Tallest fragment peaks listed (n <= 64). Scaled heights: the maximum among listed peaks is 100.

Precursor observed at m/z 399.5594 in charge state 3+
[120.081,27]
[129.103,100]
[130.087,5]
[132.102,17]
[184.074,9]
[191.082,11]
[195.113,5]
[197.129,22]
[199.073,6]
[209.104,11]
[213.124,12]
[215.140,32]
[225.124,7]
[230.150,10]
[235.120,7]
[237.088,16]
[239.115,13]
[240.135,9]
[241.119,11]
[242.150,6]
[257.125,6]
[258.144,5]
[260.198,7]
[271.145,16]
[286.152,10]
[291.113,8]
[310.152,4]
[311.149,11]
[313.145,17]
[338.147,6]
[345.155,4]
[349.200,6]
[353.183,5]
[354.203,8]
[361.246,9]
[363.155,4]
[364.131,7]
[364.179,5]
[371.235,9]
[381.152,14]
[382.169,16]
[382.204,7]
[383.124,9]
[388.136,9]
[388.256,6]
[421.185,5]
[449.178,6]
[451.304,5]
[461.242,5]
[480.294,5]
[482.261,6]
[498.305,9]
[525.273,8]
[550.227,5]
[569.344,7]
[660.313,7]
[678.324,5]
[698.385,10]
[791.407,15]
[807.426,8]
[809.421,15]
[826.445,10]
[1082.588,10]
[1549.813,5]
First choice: KELQEAHTKL (99%)
Chemical formula: C52H89N15O17; Theoretical neutral mass: 1195.6561 Da; Precursor error: +0.2 ppm; Cleavages seen: 8 of 9; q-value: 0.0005; Taxon: Homo sapiens
Explained peaks: y1 132.102 | y7-17 809.421 | b2-17 241.119 | a2 230.150 | y7 826.445 | y6 698.385 | y4 498.305 | y3 361.246 | b2-18 240.135 | b3-17 354.203 | y2 260.198 | y5 569.344 | b4-17 482.261 | internal EAH 338.147 | y4-18 480.294 | b2 258.144 | internal AHT 310.152

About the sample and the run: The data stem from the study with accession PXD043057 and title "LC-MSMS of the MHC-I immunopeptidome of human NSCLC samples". The sample originates from Homo sapiens. Sample details: material: lung tumor tissue; clinical group: non-small cell lung carcinoma; extract: MHC class I immunoprecipitation (W6/32), eluted peptides. Digestion protocol: none (no protease). What were the spectra measured on? orbitrap.